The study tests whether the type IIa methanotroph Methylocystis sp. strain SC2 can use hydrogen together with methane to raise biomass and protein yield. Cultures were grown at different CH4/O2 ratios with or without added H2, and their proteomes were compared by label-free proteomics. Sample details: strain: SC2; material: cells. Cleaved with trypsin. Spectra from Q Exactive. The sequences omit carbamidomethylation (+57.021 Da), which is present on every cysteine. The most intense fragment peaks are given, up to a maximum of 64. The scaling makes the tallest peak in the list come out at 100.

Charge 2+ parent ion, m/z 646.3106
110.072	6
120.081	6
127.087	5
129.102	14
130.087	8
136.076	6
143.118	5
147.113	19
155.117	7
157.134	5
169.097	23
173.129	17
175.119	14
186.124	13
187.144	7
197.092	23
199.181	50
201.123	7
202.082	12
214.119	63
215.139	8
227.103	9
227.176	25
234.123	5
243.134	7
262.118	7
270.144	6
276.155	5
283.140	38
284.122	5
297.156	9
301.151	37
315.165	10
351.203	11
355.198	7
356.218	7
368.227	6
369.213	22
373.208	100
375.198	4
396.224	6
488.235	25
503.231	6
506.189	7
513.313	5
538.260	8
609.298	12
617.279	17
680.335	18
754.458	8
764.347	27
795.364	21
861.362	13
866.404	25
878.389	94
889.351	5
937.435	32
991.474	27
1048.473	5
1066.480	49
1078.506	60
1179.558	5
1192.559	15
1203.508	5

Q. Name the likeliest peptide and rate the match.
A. VNSINFEDPEK
ID confidence: 99%

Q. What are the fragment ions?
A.
147.113: y1
276.155: y2
373.208: y3
488.235: y4
617.279: y5
764.347: y6
878.389: y7
991.474: y8
1078.506: y9
1192.559: y10
214.119: b2
301.151: b3
129.102: y1-H2O
130.087: y1-NH3
355.198: y3-H2O
861.362: y7-NH3
197.092: b2-NH3
283.140: b3-H2O
284.122: b3-NH3
396.224: b4-H2O
186.124: a2
173.129: internal-SI-CO
201.123: internal-SI
202.082: internal-NS
227.103: internal-PE
234.123: internal-NF-CO
262.118: internal-NF
297.156: internal-NSI-H2O
315.165: internal-NSI
506.189: internal-NFED
120.081: Imm-F
Likely interfering peptide: LLEAADAAYAER [z=2] - y1 175.119, b2 227.176, b3 356.218, y3 375.198, y4 538.260, y5 609.298, y6 680.335, y7 795.364, y8 866.404, y9 937.435, y10 1066.480, y11 1179.558